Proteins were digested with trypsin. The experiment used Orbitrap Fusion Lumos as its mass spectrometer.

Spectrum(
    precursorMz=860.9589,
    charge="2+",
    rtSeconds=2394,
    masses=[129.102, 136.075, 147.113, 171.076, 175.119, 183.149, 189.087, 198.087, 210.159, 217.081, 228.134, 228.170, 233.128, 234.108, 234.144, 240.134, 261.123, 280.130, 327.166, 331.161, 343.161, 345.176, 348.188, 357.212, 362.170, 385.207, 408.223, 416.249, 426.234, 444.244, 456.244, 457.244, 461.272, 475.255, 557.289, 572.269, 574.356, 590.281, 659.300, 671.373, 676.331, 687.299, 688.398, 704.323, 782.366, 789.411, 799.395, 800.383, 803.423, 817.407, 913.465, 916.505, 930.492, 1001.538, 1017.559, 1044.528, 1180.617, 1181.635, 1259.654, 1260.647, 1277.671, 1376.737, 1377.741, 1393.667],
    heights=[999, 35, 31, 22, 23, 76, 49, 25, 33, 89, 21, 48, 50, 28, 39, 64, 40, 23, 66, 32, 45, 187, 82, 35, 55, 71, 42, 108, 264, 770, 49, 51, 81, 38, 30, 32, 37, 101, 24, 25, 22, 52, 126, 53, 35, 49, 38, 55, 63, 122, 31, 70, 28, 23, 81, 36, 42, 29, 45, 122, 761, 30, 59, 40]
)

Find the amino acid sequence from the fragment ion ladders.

Precursor record: m/z 860.9589 | charge 2+ | neutral mass 1719.903 Da.

We read the y series from the C-terminus, starting from water plus a proton (19.018):
y1 147.113: +128.095 = K
y2 234.144: +87.031 = S
y3 348.188: +114.044 = N
y4 461.272: +113.084 = L/I
y5 574.356: +113.084 = L/I
y6 688.398: +114.042 = N
y7 803.423: +115.025 = D
y8 916.505: +113.082 = L/I
y9 1017.559: +101.054 = T
y10 1180.617: +163.058 = Y
y11 1277.671: +97.054 = P
y12 1376.737: +99.066 = V
From the last y ion up to MH+: 344.17 = a stretch of undetermined residues

b series, reading in from the N-terminus, initial value a proton (1.007):
b2 217.081: +216.074 = perhaps D + T, or E + S (order unknown)
b3 345.176: +128.095 = K
b4 444.244: +99.068 = V
b? 1260.647: +816.403 = a stretch of undetermined residues

Reading, N- to C-terminus: [216.074 Da]KVPYTLDNLLNSK (unresolved stretches are given as masses). I and L are not distinguished.

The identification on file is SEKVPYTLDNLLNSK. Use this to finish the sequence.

216.074: SE, 216.075 by calculation
The peptide's calculated mass is 1719.904 Da.

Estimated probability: 0.99
Peak identities:
129.10,y1-H2O
136.08,imm. Y
147.11,y1
189.09,a2
217.08,b2
228.13,NL internal
228.17,KV internal
233.13,PY-CO internal
234.14,y2
261.12,PY internal
327.17,b3-H2O
331.16,y3-NH3
343.16,LDN internal
345.18,b3
348.19,y3
357.21,EKV internal
362.17,PYT internal
416.25,a4
426.23,b4-H2O
444.24,b4
456.24,LDNL internal
461.27,y4
475.26,PYTL internal
574.36,y5
590.28,PYTLD internal
671.37,y6-NH3
688.40,y6
704.32,PYTLDN internal
803.42,y7
916.51,y8
1017.56,y9
1180.62,y10
1259.65,y11-H2O
1260.65,b11
1277.67,y11
1376.74,y12